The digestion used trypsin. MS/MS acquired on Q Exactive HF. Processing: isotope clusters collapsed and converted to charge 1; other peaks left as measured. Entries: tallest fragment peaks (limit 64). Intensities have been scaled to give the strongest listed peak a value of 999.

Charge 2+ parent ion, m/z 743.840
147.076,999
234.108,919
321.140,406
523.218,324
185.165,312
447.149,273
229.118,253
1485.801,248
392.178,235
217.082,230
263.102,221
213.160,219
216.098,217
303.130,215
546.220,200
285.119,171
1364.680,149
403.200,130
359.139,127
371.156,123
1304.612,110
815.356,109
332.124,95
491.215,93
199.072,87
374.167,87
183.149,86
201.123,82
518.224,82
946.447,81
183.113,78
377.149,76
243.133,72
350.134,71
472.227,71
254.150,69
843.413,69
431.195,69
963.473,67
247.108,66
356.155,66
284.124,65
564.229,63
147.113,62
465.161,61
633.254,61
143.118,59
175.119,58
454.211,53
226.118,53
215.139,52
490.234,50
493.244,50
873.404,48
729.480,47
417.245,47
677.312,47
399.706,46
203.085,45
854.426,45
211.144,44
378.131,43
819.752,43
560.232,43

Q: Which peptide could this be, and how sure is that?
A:
* IDFDSVSSIMASSQ (high, 99%)

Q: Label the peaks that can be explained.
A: y1 (147.076) | y2 (234.108) | y3 (321.140) | y4 (392.178) | y5 (523.218) | b2 (229.118) | b4 (491.215) | b6 (677.312) | y2-18 (216.098) | y2-17 (217.082) | y3-18 (303.130) | y4-18 (374.167) | b5-18 (560.232) | b9-18 (946.447) | a2 (201.123) | int MA (203.085) | int DF (263.102) | int FDS-18 (332.124) | int FDS (350.134) | int MASS (377.149) | int DFD (378.131) | int SIMA (403.200) | int DFDS (465.161)